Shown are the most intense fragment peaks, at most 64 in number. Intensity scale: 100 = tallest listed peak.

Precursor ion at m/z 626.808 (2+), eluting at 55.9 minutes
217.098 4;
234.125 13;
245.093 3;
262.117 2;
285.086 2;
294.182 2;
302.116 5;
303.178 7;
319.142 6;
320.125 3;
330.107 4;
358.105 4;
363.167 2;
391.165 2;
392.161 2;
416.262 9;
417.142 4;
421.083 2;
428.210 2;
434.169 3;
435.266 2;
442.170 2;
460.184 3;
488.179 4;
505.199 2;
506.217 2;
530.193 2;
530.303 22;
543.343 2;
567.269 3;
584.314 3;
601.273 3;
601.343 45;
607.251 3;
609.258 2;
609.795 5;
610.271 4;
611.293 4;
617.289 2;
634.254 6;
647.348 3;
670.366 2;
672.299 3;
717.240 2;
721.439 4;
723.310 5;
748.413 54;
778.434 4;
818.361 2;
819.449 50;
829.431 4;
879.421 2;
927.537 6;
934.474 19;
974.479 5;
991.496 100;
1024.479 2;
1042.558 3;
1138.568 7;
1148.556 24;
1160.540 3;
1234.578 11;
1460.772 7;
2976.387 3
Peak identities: 303.178 = y3 +GAR; 416.262 = y4 +I; 530.303 = y5 +N; 601.343 = y6 +A; 748.413 = y7 +F; 819.449 = y8 +A; 934.474 = y9 +D; 991.496 = y10 +G; 1138.568 = y11 +F; 262.117 = b2 +NF; 319.142 = b3 +G; 434.169 = b4 +D; 505.199 = b5 +A; 723.310 = b7 +FA; 584.314 = y6-NH3; 974.479 = y10-NH3; 245.093 = b2-NH3; 302.116 = b3-NH3; 417.142 = b4-NH3; 488.179 = b5-NH3; 234.125 = a2; 320.125 = int FGD; 391.165 = int FGDA
Assignment: NFGDAFANIGAR (0.99)
Mods: none
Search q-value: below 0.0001
Measured neutral mass: 1251.601 Da

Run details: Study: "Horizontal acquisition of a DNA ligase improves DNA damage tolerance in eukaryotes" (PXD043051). Origin (species): Adineta vaga. Conditions of this sample: material: whole animal soluble protein extract. Digested with trypsin. The measurements were made on timsTOF Pro.